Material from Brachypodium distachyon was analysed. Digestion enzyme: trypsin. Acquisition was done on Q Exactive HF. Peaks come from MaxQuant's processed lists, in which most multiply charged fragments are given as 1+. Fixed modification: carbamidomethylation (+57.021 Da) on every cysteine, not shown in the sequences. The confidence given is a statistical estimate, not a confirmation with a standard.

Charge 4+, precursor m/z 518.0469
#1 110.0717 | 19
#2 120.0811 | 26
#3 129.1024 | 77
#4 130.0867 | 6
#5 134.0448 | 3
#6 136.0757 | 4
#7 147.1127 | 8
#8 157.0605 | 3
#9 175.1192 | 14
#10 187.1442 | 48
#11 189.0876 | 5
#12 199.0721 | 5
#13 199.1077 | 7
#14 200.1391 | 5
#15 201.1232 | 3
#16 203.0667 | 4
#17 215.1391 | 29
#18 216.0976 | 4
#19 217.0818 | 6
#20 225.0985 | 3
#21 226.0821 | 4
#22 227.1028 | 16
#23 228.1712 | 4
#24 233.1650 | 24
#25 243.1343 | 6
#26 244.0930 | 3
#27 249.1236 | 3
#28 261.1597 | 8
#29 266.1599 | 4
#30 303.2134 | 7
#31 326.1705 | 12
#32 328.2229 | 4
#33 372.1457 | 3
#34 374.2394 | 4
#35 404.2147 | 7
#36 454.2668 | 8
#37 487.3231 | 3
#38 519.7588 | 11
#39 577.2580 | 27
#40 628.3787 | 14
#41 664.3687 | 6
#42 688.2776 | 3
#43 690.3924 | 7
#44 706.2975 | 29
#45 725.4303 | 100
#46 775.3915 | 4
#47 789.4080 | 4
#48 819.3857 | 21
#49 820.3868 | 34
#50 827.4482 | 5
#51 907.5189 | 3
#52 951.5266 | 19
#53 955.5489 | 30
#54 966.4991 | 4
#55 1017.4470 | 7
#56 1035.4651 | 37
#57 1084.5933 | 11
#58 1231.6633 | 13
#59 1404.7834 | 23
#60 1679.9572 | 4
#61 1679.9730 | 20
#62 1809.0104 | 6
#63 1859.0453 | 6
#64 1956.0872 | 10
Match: LFEPRPPLEHKPPVEKR 90%
Elemental formula: C96H153N27O24
Monoisotopic mass: 2068.1582 Da
Precursor mass error: +0.2 ppm
Share of listed intensity explained: 32%
Bonds covered: 7 of 16
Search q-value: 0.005
Order not fixed by the main ion series: P4-K11, P13-E15
Assigned peaks: 175.1192 = y1, 303.2134 = y2, 628.3787 = y5, 725.4303 = y6, 1679.9730 = y14, 1809.0104 = y15, 1956.0872 = y16, 261.1597 = b2, 233.1650 = a2, 690.3924 = precursor^3+, 326.1705 = internal PVE, 454.2668 = internal PVEK, 110.0717 = Imm-H, 120.0811 = Imm-F